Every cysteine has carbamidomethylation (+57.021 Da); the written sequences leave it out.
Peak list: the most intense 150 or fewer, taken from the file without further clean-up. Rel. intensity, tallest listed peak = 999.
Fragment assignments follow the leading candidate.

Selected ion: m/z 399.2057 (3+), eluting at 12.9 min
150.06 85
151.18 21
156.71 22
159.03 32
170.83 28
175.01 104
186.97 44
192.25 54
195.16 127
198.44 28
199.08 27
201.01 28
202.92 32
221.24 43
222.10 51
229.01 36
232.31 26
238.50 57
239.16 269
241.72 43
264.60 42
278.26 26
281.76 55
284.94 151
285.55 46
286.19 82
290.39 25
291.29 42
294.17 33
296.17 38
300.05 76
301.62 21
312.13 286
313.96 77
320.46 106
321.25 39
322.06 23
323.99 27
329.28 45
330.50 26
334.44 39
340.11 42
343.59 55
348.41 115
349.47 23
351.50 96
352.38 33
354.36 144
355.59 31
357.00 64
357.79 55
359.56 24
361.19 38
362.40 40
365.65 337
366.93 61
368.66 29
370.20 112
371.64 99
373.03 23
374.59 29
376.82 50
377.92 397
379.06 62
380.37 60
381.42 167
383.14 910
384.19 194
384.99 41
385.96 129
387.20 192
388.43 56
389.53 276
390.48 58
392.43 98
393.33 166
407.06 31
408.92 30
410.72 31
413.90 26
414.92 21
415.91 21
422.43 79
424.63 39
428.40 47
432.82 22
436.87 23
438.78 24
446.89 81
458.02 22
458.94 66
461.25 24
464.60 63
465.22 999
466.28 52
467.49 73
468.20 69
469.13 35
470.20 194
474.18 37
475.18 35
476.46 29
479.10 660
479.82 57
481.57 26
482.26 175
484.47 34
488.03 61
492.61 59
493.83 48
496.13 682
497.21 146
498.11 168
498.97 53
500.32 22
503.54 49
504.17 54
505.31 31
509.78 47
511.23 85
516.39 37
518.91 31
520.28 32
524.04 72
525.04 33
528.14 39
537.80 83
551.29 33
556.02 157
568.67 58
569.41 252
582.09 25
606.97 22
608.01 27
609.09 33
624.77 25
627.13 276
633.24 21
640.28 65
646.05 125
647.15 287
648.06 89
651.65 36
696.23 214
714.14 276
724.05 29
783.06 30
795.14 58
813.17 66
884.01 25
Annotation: 175.01 y1 +R | 312.13 y2 +H | 383.14 y3 +A | 482.26 y4 +V | 569.41 y5 +S | 640.28 y6 +A | 479.10 y9++ +MSV | 365.65 y10+++ +H | 239.16 b2 +TH | 556.02 b5 +MSV | 627.13 b6 +A | 714.14 b7 +S | 511.23 b10++ +VAH | 465.22 y4-NH3 | 696.23 b7-H2O | 370.20 y7++ or b3 | 393.33 prec-H2O+++ | 384.19 y3 isotope | 466.28 y4-NH3 isotope
Possible identities:
* THMSVASVAHR [0.99]
Modifications: none
Molecular formula: C49H82N18O15S
Precursor mass error: +2.1 ppm
Intensity explained: 40%
Cleavages seen: 8 of 10
Source protein: Putative transcriptional regulator (C8U37_1332, A0A2T5I7Z6)
Residues: 265-275
Species: Trichococcus patagoniensis
Stretches of unproven order: M3-V5

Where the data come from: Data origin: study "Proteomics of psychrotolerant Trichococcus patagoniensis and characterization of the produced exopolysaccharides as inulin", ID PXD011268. Sampled organism(s): Trichococcus patagoniensis. Conditions of this sample: strain: DSM 18806T; material: cells; treatment: growth at 0 °C; extract: French press lysate, in-gel tryptic digest; fraction: gel slice b. The peptides come from proteins digested with trypsin. The instrument was LTQ Orbitrap, and the fragmentation method was CID. Fragment m/z values are accurate only to about 0.5.